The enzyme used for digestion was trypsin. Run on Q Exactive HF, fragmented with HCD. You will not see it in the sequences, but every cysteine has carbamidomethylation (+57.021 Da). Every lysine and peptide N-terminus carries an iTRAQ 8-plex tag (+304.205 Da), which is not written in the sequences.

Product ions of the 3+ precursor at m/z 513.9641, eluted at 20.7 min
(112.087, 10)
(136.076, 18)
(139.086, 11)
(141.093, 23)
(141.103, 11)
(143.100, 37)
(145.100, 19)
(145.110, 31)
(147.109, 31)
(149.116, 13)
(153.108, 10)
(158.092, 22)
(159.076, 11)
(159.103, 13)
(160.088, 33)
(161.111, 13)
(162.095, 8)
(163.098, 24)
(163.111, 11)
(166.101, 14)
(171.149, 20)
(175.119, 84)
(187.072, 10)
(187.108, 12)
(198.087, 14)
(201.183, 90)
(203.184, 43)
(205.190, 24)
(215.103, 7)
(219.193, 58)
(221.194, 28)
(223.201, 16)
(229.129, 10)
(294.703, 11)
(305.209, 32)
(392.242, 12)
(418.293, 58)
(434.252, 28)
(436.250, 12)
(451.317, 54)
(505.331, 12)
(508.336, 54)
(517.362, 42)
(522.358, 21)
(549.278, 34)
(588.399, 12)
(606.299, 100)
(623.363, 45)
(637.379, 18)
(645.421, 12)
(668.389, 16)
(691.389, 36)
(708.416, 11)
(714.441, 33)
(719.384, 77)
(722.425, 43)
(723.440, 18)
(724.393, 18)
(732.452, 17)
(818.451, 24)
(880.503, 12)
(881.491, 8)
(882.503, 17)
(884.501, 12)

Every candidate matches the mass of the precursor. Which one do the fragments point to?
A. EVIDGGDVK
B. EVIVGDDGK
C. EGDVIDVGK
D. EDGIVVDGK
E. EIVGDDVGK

Final answer: D, EDGIVVDGK. Matched b and y ions per candidate: 4 for A, 4 for B, 6 for C, 9 for D and 5 for E.

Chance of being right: 99%
Fragment assignments:
  305.209 whole tag
  434.252 b1
  451.317 y1
  508.336 y2
  549.278 b2
  606.299 b3
  623.363 y3
  691.389 a4
  719.384 b4
  722.425 y4
  818.451 b5